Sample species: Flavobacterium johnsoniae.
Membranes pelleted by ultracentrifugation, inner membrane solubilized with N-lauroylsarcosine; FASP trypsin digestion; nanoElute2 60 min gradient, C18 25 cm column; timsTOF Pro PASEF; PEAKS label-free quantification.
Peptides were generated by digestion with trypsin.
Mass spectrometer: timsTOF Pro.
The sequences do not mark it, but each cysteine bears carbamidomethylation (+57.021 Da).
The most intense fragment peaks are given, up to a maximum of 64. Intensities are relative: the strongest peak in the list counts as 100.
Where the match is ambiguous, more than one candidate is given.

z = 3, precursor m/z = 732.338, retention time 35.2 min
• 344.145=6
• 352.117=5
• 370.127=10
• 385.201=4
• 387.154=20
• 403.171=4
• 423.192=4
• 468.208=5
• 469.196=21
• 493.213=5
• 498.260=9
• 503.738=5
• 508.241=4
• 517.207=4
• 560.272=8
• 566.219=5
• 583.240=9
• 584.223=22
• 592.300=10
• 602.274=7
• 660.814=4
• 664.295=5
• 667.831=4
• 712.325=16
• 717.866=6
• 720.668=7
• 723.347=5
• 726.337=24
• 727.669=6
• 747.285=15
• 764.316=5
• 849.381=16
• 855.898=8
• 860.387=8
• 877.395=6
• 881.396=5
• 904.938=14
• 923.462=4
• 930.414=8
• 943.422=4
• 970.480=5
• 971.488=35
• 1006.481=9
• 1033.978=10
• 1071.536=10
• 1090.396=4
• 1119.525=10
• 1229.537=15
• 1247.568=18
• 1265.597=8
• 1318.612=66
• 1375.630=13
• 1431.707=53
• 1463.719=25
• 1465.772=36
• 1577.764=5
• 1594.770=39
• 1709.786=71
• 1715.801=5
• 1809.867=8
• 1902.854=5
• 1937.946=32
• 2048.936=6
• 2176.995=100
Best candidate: QEEVDYLAQNGVHYSWEK
Estimated confidence: 99%
Mods: none
Formula: C98H139N25O33
Theoretical neutral mass: 2193.9967 Da
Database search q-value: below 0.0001
Organism: Flavobacterium johnsoniae
Order not fixed by the main ion series: A8-Q9, N10-G11, Y14-E17
Matched peaks:
344.145: internal EVD
370.127: b3-NH3
387.154: b3
468.208: b4-H2O
469.196: b4-NH3
560.272: y9^2+
583.240: b5-H2O
584.223: b5-NH3
712.325: y5
726.337: prec-H2O^3+
747.285: b6-NH3
764.316: b6
849.381: y6
877.395: b7
904.938: y15^2+
930.414: b8-H2O
1033.978: y17^2+
1119.525: y9
1229.537: b11-H2O
1247.568: b11
1318.612: y11
1431.707: y12
1577.764: y13-NH3
1594.770: y13
1709.786: y14
1902.854: b16-NH3
2048.936: b17